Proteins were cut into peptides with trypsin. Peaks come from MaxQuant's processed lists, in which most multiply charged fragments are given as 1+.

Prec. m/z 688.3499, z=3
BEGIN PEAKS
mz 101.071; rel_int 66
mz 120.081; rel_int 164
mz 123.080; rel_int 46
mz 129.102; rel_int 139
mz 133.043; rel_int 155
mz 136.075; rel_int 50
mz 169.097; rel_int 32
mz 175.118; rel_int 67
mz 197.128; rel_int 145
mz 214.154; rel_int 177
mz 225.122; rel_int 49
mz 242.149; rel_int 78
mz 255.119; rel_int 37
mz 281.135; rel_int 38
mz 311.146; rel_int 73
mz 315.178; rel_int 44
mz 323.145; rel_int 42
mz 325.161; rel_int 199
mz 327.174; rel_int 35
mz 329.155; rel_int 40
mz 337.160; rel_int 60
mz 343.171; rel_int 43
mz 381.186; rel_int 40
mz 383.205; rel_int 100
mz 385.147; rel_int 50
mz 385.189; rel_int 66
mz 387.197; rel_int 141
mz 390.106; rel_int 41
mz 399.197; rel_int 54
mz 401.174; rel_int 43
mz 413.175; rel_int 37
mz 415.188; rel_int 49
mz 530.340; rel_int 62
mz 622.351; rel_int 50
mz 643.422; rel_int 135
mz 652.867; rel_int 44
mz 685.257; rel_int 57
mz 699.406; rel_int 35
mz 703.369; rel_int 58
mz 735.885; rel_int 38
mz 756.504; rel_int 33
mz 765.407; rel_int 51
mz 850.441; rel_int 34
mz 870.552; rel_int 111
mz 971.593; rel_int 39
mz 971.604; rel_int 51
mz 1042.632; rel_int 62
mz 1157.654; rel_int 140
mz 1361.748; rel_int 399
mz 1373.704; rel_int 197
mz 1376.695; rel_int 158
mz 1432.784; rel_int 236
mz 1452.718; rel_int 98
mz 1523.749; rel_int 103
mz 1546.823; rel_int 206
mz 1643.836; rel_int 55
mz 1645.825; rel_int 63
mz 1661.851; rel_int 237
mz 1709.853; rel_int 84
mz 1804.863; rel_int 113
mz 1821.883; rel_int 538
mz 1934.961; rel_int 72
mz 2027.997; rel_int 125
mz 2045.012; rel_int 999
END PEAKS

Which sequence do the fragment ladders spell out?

The precursor, m/z 688.3499 with charge state 3+, has neutral mass 2062.028 Da.

The y ladder begins at 19.018 (water plus a proton) and is read from the C-terminus:
y1 175.118: +156.100 = R
y(n) 530.340: +355.222 = a gap of unknown composition
y(n) 643.422: +113.082 = L/I
y(n) 756.504: +113.082 = L/I
y(n) 870.552: +114.048 = N
y(n) 971.604: +101.052 = T
y(n) 1042.632: +71.028 = A
y(n) 1157.654: +115.022 = D
y(n) 1361.748: +204.094 = a gap (could be F + G, in either order)
y(n) 1432.784: +71.036 = A
y(n) 1546.823: +114.039 = N
y(n) 1661.851: +115.028 = D
y(n) 1821.883: +160.032 = C(+57.02)
y(n) 1934.961: +113.078 = L/I
Difference between MH+ and the last y ion: 128.07 = Q

Together the steps give QLC[+57.0215]DNA[204.094]DATNLL[355.222]R, with each open stretch written as its mass. Each L may be isoleucine.

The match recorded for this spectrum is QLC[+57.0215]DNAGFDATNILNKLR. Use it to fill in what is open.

- GF: calculated 204.090, observed 204.094
- NKL: calculated 355.222, observed 355.222
Whole peptide: calculated 2062.027 Da, measured 2062.028.

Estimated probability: 99%
Interpreted peaks:
ion	m/z
y1	175.118
y4	530.340
y5	643.422
y6	756.504
y7	870.552
y8	971.604
y9	1042.632
y10	1157.654
y11++	652.867
y12	1361.748
y13	1432.784
y14	1546.823
y15	1661.851
y16	1821.883
y17	1934.961
b2	242.149
y14-NH3++	765.407
y15-H2O	1643.836
y16-NH3	1804.863
b2-NH3	225.122
b3-NH3	385.147
b6-NH3	685.257
a1	101.071
a2	214.154
int. C[+57.0215]DN	390.106
immonium F	120.081
immonium C(cam)	133.043